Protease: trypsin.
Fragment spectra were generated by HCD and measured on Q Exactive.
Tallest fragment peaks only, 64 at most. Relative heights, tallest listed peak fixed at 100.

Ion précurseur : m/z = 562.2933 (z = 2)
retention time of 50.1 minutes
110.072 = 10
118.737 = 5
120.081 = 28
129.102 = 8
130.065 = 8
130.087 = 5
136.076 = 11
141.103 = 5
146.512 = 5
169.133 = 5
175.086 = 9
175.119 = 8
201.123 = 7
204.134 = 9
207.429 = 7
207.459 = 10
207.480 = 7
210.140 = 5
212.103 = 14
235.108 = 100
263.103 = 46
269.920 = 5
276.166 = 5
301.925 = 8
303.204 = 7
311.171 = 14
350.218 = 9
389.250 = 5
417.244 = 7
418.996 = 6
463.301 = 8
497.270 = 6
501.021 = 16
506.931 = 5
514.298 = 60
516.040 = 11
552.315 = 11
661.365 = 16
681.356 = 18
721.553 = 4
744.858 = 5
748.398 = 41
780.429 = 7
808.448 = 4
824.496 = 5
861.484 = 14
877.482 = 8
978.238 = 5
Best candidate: DFISFPNVGK (99%)
Explained intensity: 61%
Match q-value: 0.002
Observed mass: 1122.572 Da
Assignments: y(2) 204.134 | y(3) 303.204 | y(4) 417.244 | y(5) 514.298 | y(6) 661.365 | y(7) 748.398 | y(8) 861.484 | b(2) 263.103 | y(1)-H2O 129.102 | y(1)-NH3 130.087 | y(5)-NH3 497.270 | a(2) 235.108 | IS internal 201.123 | PN internal 212.103 | PNV internal 311.171 | imm(F) 120.081